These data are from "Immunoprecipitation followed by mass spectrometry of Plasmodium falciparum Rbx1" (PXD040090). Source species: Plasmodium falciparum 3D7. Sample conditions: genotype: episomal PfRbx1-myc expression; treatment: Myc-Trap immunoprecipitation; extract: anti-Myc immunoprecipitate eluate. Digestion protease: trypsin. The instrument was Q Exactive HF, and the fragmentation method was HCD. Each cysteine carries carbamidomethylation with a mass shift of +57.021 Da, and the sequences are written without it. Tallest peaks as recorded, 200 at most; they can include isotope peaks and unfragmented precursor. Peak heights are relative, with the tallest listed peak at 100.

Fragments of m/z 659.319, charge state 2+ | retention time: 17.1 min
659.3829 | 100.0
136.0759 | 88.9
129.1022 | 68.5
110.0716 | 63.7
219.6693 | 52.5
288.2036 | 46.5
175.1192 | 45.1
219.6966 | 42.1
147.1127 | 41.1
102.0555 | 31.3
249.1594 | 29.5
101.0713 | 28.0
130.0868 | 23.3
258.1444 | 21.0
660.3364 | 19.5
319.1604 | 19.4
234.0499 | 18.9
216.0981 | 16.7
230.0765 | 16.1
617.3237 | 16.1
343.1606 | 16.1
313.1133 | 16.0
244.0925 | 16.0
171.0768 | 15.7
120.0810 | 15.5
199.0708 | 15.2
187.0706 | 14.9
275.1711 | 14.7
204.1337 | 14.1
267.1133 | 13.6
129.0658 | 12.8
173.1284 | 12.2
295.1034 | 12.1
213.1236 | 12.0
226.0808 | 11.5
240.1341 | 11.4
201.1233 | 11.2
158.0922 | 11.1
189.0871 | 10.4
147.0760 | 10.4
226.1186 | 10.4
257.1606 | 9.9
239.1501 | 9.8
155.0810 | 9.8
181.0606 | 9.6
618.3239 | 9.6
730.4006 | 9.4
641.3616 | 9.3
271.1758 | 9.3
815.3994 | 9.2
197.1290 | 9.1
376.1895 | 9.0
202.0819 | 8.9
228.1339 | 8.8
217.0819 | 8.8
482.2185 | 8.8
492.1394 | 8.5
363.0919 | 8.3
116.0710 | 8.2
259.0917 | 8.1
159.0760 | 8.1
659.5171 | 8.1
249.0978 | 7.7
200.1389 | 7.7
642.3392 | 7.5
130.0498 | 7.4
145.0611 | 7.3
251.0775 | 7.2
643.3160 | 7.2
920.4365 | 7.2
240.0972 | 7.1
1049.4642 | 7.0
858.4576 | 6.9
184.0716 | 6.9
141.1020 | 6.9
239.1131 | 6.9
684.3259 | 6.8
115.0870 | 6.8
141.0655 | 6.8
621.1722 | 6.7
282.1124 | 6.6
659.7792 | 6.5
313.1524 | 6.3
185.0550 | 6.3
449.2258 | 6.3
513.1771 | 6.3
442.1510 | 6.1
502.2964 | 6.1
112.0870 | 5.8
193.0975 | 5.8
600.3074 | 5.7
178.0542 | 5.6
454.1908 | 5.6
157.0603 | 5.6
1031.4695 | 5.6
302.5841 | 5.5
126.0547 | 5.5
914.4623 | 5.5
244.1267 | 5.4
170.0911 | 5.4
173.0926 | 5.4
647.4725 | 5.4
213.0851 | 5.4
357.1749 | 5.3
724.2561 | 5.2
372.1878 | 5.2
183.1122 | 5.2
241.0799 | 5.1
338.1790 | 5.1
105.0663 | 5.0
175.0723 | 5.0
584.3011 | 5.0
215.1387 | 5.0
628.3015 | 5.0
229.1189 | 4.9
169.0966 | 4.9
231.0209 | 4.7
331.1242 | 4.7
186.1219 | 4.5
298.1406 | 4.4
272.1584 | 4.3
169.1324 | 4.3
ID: ESNEQIDNIQK
P(correct): 0.99
Modified residues: none; Elemental formula: C53H88N16O23; Monoisotopic mass: 1316.6208 Da; Share of listed intensity explained: 22%; Cleavages seen: 8 of 10; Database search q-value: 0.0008; Observed mass: 1316.623 Da
Assigned peaks:
y1: 147.1127
y2: 275.1711
y4: 502.2964
y5: 617.3237
y6: 730.4006
y7: 858.4576
b2: 217.0819
b3: 331.1242
y1-H2O: 129.1022
y1-NH3: 130.0868
y2-H2O: 257.1606
y2-NH3: 258.1444
b2-H2O: 199.0708
b3-H2O: 313.1133
b4-H2O: 442.1510
a1: 102.0555
a2: 189.0871
imm(Q): 101.0713
y5+i: 618.3239